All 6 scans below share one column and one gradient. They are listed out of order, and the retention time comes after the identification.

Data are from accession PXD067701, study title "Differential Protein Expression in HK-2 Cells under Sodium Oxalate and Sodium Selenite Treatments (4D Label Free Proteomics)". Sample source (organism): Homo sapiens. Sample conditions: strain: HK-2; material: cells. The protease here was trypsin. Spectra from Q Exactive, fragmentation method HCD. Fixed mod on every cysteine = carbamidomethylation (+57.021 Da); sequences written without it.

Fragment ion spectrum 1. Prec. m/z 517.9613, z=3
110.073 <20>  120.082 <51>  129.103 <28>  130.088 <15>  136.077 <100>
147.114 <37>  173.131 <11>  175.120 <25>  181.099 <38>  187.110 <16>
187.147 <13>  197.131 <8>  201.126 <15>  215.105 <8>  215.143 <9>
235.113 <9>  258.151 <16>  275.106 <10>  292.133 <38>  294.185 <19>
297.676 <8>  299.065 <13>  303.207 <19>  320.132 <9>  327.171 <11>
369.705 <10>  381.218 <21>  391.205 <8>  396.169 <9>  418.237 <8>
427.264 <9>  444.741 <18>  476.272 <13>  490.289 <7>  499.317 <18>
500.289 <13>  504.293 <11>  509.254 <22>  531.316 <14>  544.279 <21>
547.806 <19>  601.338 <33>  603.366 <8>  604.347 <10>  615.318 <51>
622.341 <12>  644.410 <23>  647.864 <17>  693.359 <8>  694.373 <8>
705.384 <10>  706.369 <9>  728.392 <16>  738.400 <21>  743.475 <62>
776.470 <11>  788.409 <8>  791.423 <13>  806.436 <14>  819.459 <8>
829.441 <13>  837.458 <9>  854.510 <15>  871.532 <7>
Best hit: SGLSLSGLVHPELSR
Assignment confidence: 0.99
Competing matches: nothing close
Fragment matches: 110.073 immonium H, 175.120 y1, 258.151 b3, 327.171 b4-18, 369.705 y6^2, 476.272 b10^2, 504.293 y9^2, 547.806 y10^2, 601.338 y5, 604.347 y11^2, 647.864 y12^2, 738.400 y6, 819.459 y7-18, 837.458 y7
Eluted at 69.2 min

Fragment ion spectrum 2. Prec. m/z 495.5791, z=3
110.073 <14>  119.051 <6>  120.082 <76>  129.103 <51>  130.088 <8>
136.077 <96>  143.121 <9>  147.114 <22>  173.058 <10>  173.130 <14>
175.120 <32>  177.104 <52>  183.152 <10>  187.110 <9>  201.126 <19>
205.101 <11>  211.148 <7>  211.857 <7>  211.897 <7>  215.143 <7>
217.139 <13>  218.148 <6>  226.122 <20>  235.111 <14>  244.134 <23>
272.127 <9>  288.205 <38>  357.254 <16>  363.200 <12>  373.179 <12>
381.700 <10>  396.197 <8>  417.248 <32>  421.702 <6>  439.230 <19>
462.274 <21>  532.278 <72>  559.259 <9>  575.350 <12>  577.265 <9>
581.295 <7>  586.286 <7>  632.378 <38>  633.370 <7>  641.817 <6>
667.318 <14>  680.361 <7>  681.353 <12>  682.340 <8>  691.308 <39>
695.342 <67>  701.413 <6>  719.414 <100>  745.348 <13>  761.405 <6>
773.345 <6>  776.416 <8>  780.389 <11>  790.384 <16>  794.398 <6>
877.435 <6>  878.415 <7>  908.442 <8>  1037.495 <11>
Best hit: GFDKENVYDELR
Assignment confidence: 0.99
Competing matches: nothing close
Fragment matches: 120.082 immonium F, 136.077 immonium Y, 175.120 y1, 177.104 a2, 205.101 b2, 288.205 y2, 417.248 y3, 532.278 y4, 559.259 b5-18, 577.265 b5, 691.308 b6, 695.342 y5, 773.345 b7-17, 790.384 b7, 1037.495 y8
Eluted at 26.3 min

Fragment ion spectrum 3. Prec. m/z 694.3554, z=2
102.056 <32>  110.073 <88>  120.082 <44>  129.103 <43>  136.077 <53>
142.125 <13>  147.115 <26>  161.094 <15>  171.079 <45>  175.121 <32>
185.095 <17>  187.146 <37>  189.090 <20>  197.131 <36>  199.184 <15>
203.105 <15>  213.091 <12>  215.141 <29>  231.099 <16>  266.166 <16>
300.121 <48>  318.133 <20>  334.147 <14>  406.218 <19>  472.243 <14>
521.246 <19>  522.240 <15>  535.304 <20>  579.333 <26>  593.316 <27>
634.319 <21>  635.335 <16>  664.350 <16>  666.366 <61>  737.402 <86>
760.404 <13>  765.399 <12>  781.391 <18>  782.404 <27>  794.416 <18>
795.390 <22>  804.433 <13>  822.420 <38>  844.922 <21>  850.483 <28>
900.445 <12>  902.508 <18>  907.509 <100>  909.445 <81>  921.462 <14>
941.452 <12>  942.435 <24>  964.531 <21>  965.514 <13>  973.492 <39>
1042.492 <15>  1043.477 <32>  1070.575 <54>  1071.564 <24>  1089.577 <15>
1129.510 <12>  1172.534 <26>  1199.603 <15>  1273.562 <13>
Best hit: STEYGLASGVFTR
Assignment confidence: 0.99
Competing matches: nothing close
Fragment matches: 102.056 immonium E, 120.082 immonium F, 136.077 immonium Y, 161.094 a2, 171.079 b2-18, 175.121 y1, 189.090 b2, 300.121 b3-18, 318.133 b3, 406.218 y3-17, 579.333 y5, 666.366 y6, 737.402 y7, 850.483 y8, 907.509 y9, 1070.575 y10
Eluted at 49.1 min

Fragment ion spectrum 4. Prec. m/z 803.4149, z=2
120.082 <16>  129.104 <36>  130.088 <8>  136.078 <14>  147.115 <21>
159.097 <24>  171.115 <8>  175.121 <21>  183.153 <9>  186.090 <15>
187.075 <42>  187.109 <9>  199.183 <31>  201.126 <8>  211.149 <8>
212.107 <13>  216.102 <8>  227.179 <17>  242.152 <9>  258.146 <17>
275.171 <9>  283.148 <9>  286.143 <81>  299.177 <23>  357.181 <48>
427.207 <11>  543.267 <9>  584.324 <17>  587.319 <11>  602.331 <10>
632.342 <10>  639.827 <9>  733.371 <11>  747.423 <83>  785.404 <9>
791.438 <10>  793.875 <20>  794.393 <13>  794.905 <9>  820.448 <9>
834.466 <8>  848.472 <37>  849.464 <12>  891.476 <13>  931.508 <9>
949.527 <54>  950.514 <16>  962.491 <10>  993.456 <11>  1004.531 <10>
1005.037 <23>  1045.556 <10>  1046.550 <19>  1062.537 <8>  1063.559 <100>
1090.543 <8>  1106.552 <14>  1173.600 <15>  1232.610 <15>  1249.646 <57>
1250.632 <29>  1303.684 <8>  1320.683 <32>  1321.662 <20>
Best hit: DAVAWNTTPYQLAR
Assignment confidence: 0.99
Competing matches: nothing close
Fragment matches: 136.078 immonium Y, 171.115 internal-AV, 175.121 y1, 187.075 b2, 216.102 internal-NT, 242.152 internal-QL, 258.146 a3, 286.143 b3, 357.181 b4, 543.267 b5, 747.423 y6, 794.905 p-17^2, 848.472 y7, 931.508 y8-18, 949.527 y8, 1045.556 y9-18, 1063.559 y9, 1232.610 y10-17, 1249.646 y10, 1320.683 y11
Eluted at 63.9 min

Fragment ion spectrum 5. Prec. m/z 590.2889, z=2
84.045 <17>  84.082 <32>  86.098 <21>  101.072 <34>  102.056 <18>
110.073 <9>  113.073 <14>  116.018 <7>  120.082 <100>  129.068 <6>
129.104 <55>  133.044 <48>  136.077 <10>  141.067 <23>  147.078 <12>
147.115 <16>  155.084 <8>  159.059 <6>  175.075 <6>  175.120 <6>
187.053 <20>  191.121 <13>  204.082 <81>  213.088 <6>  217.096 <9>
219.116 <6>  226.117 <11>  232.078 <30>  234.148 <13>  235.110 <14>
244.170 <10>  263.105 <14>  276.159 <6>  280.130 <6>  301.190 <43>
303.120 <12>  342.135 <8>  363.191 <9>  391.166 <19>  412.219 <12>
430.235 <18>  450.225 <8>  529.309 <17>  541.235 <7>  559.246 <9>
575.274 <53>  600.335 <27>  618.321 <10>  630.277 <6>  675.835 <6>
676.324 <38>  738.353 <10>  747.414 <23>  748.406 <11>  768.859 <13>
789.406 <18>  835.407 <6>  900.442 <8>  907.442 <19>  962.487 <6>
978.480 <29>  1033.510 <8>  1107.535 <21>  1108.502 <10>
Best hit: FDQLTPDESK
Assignment confidence: 0.99
Competing matches: nothing close
Fragment matches: 84.045 immonium E-18, 84.082 immonium K-17, 86.098 immonium L/I, 101.072 immonium Q, 102.056 immonium E, 120.082 immonium F, 129.104 y1-18, 147.115 y1, 234.148 y2, 235.110 a2, 263.105 b2, 342.135 internal-PDE, 363.191 y3, 391.166 b3, 450.225 y8-18^2, 575.274 y5, 676.324 y6, 789.406 y7, 900.442 y8-17
Eluted at 20.3 min

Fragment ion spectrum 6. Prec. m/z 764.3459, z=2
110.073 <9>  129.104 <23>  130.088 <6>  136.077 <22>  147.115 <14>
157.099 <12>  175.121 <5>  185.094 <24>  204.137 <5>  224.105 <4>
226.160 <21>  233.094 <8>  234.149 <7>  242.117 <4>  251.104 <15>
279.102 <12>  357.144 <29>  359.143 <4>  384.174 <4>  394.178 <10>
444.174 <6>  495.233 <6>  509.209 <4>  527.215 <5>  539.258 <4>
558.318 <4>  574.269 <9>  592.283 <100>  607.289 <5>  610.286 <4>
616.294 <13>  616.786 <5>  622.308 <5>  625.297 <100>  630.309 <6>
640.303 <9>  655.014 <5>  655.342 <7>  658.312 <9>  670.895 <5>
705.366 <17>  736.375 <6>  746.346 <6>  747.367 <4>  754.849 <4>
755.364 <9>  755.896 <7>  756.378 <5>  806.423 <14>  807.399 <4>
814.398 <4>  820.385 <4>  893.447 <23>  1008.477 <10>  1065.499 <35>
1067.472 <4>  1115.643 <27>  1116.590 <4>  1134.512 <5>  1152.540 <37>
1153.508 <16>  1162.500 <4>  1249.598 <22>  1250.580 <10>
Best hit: YDPSGDSTLPTCSK
Assignment confidence: 0.99
Competing matches: nothing close
Fragment matches: 129.104 y1-18, 130.088 y1-17, 136.077 immonium Y, 147.115 y1, 157.099 internal-PS-28, 185.094 internal-PS, 224.105 internal-PSG-18, 234.149 y2, 242.117 internal-PSG, 251.104 a2, 279.102 b2, 357.144 internal-DPSG, 359.143 internal-PTC, 394.178 y3, 495.233 y4, 574.269 y5-18, 592.283 y5, 616.294 y12-18^2, 616.786 y12-17^2, 625.297 y12^2, 705.366 y6, 806.423 y7, 893.447 y8, 1008.477 y9, 1065.499 y10, 1134.512 b11, 1152.540 y11, 1249.598 y12
Eluted at 19.6 min